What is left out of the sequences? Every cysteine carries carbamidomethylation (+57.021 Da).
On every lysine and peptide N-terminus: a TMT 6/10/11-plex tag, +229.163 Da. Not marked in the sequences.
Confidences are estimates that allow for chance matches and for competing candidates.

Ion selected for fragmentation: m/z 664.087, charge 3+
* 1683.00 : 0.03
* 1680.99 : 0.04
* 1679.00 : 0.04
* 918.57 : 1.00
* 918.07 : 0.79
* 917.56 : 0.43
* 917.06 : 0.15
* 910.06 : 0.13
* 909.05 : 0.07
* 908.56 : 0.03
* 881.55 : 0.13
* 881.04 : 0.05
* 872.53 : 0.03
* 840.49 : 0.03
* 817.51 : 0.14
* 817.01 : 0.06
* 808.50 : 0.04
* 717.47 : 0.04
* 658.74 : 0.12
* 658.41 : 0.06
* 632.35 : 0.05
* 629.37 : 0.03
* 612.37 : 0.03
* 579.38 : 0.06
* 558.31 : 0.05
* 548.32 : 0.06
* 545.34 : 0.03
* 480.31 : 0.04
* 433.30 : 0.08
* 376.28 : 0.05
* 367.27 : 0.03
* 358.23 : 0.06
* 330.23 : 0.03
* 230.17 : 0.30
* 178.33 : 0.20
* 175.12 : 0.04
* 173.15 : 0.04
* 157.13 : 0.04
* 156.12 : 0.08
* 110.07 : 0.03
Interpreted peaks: y1 = 376.28 | y2++ = 367.27 | y8++ = 817.01 | b1 = 358.23 | b3 = 558.31 | b7++ = 629.37 | y8-NH3++ = 808.50 | a1 = 330.23 | precursor-NH3+++ = 658.41 | tag ion = 230.17 | precursor-NH3+++ M+1 = 658.74
Sequence: QAEKNVEKK - highly likely
Theoretical neutral mass: 1989.2394 Da
Share of listed intensity explained: 18%
Bond coverage: 4 of 8
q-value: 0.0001
From protein: Large ribosomal subunit protein uL13 (RPL13A, P40429)
Precursor neutral mass: 1989.239 Da
Order taken from the database: A2-E3, K4-E7

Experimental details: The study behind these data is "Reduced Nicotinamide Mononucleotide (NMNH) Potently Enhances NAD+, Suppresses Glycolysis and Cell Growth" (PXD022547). Material from Homo sapiens was analysed. Experimental condition: material: cultured cells. The digest was prepared with trypsin. For these measurements the instrument was Orbitrap Fusion Lumos and fragmentation was done by HCD.